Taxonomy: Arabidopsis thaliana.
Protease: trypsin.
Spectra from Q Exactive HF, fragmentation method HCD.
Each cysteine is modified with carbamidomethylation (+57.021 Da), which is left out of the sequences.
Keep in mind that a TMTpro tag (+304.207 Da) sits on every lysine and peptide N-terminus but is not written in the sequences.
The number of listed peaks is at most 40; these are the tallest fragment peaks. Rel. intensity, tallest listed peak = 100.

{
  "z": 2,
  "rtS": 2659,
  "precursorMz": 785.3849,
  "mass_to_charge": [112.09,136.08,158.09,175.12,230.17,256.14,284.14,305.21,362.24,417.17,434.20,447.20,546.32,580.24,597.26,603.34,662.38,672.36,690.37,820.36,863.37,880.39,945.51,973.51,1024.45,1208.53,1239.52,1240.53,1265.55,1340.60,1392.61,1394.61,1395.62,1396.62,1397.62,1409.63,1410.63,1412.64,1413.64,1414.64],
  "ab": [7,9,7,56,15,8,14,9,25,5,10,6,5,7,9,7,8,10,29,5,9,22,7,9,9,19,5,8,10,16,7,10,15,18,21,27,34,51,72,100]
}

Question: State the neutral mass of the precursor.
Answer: 1568.755 Da; that is (m/z − 1.00728) times 2.

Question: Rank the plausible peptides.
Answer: GPSGSPWYGSDR
Assignment confidence: near certain
Next best: -

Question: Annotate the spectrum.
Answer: 112.09 is imm R-NH3; 136.08 is imm Y; 158.09 is y1-NH3; 175.12 is y1; 305.21 is whole tag; 362.24 is b1; 417.17 is y4-NH3; 434.20 is y4; 447.20 is int(PWY); 546.32 is b3; 580.24 is y5-NH3; 597.26 is y5; 603.34 is b4; 662.38 is a5; 672.36 is b5-H2O; 690.37 is b5; 863.37 is y7-NH3; 880.39 is y7; 945.51 is a7; 973.51 is b7; 1024.45 is y9; 1208.53 is y11

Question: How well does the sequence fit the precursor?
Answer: The m/z should be 785.3845 in theory, so the error is +0.5 ppm.

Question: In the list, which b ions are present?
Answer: b1, b3, b4, b5 and b7.

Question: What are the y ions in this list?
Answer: y1, y4, y5, y7, y9 and y11.